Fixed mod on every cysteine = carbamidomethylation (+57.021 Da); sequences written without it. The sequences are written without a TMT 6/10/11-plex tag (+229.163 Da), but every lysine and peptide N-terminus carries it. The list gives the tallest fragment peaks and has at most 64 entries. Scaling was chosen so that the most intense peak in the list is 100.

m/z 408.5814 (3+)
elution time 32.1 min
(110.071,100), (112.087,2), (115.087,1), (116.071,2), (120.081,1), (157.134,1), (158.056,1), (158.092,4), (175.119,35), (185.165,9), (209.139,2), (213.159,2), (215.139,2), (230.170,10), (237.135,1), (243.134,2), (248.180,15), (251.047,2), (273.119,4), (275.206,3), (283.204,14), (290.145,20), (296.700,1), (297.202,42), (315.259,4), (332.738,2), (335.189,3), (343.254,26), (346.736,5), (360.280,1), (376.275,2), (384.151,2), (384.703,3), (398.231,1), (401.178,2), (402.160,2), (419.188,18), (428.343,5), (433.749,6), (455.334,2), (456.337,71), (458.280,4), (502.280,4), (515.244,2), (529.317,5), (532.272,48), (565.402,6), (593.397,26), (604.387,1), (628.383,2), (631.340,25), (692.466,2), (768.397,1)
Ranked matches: {"LLHVIEDR": "high, 99%"}
Mods: only the fixed ones
Calculated mass: 1222.7237 Da
Cleavages seen: 7 of 7
Protein match: Hydrogenase (DQK91_14380, A0A6P1ZEV2)
Position in protein: 310-317
Protein's organism: Oceanidesulfovibrio marinus
Residues whose order the peaks leave open: none
Ions assigned:
y1	175.119
y2	290.145
y3	419.188
y4	532.272
y5	631.340
y6	768.397
y6++	384.703
b1	343.254
b2	456.337
b3	593.397
b3++	297.202
b4	692.466
b4++	346.736
y1-NH3	158.092
y2-NH3	273.119
y3-H2O	401.178
y3-NH3	402.160
y4-NH3	515.244
a1	315.259
a2	428.343
a3	565.402
internal VI-CO	185.165
internal HV-CO	209.139
internal VI	213.159
internal IE-CO	215.139
internal HV	237.135
internal IE	243.134
imm. H	110.071
imm. R-NH3	112.087
whole tag	230.170

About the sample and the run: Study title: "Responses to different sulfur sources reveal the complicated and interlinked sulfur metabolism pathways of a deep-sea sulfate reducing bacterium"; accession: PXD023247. Taxonomy: Oceanidesulfovibrio marinus. Conditions of this sample: run type: fraction series; strain: CS1; material: cells. Cleaved with trypsin. Spectra were acquired by HCD fragmentation; the instrument was Q Exactive Plus.